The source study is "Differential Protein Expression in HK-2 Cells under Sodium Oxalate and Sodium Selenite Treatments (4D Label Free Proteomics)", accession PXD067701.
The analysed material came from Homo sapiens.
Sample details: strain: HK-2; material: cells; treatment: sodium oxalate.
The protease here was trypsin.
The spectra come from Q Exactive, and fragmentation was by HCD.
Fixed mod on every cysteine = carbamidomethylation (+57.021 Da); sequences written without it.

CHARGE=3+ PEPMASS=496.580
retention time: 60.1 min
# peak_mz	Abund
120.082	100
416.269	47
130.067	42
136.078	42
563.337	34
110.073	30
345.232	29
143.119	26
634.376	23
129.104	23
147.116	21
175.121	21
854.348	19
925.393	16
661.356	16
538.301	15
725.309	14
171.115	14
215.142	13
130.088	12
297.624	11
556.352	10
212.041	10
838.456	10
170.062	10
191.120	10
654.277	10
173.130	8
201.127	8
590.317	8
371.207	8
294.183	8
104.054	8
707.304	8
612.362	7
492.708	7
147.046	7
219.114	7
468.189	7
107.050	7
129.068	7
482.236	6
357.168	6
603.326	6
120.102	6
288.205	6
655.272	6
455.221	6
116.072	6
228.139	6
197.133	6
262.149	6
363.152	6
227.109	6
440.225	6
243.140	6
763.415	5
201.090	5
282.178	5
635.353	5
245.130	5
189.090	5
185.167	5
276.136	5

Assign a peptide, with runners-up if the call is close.
DTGHGWAEAFAGIR
Certainty: 99%
Also possible: n/a

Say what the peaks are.
175.12 is y1; 288.21 is y2; 345.23 is y3; 416.27 is y4; 563.34 is y5; 634.38 is y6; 763.42 is y7; 468.19 is b5; 654.28 is b6; 725.31 is b7; 363.15 is b7²⁺; 854.35 is b8; 925.39 is b9; 707.30 is b7-H2O; 189.09 is a2; 276.14 is int FAG; 110.07 is Imm-H; 120.08 is Imm-F

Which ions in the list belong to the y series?
y1, y2, y3, y4, y5, y6 and y7.